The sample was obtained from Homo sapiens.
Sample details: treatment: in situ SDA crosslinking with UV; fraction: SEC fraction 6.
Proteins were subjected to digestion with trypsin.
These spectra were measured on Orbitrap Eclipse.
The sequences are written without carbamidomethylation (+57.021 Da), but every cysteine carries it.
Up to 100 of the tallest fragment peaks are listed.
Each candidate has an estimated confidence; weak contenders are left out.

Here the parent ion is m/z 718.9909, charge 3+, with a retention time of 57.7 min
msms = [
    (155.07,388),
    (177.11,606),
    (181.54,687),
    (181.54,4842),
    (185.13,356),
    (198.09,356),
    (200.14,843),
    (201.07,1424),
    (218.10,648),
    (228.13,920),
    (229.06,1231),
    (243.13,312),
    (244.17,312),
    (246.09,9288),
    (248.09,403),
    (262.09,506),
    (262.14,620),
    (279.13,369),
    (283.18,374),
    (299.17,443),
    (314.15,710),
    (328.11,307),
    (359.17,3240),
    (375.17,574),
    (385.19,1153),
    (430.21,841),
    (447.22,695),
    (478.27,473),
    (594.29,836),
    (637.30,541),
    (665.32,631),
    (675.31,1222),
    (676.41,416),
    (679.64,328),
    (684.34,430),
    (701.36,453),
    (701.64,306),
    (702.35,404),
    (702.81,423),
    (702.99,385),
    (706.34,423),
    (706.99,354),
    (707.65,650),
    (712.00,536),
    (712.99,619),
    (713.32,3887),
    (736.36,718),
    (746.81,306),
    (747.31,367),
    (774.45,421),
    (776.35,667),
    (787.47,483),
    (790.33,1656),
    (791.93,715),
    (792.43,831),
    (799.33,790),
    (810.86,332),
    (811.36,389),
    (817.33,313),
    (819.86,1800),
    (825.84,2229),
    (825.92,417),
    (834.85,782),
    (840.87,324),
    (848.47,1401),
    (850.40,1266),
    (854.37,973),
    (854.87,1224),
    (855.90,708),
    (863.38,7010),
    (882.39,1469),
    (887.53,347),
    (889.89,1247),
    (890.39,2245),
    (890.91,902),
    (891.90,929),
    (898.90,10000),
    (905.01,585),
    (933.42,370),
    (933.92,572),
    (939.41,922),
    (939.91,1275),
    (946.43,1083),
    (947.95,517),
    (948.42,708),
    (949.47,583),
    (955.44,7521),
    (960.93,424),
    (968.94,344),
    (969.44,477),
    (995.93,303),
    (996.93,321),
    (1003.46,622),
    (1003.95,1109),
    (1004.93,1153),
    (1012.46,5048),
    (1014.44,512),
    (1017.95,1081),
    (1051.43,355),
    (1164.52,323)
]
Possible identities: unassigned